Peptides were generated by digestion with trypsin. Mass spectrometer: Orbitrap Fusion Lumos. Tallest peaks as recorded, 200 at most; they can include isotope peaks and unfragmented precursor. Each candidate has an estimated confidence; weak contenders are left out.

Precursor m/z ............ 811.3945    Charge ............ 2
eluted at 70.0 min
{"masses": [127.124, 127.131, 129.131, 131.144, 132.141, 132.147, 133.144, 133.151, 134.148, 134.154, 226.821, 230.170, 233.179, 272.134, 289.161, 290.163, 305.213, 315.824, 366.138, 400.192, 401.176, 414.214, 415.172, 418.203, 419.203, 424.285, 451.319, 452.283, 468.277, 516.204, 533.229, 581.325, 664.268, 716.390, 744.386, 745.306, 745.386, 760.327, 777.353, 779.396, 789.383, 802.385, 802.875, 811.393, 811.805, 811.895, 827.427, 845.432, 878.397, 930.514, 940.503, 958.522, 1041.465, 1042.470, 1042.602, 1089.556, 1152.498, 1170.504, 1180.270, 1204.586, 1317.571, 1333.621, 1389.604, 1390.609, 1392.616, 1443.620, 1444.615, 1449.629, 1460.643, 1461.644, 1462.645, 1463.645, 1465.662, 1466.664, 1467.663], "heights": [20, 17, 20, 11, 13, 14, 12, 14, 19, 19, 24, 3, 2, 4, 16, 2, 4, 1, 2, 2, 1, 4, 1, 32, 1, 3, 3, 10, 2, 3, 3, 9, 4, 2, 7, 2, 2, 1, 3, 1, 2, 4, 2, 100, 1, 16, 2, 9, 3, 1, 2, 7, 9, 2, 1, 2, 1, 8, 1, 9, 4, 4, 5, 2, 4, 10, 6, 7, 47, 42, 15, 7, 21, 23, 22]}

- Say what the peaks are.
  y2 (289.16), y3 (418.20), y4 (533.23), y5 (664.27), y6 (777.35), y7 (878.40), y8 (1041.47), y9 (1170.50), b1 (452.28), b2 (581.33), b3 (744.39), b4 (845.43), b5 (958.52), b6 (1089.56), b7 (1204.59), b8 (1333.62), y2-NH3 (272.13), y3-H2O (400.19), y3-NH3 (401.18), y4-NH3 (516.20), y6-NH3 (760.33), y9-H2O (1152.50), b4-H2O (827.43), b5-H2O (940.50), a1 (424.29), a3 (716.39), parent-H2O^2+ (802.39), parent-NH3^2+ (802.88), parent^2+ (811.39), intact tag (305.21), tag reporter (127.12), tag reporter (127.13), tag reporter (129.13), tag reporter (131.14), tag reporter (132.14), tag reporter (132.15), tag reporter (133.14), tag reporter (133.15), tag reporter (134.15), tag reporter (134.15), y2 M+1 (290.16), y3 M+1 (419.20), b3 M+1 (745.39), parent^2+ M+1 (811.90), y8 M+1 (1042.47)

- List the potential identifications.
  {"(tmtpro)-FEYTLMDENR": "99%"}

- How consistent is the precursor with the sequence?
  m/z calculated: 811.3962. Resulting error: -2.1 ppm.

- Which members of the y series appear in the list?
  y2, y3, y4, y5, y6, y7, y8 and y9.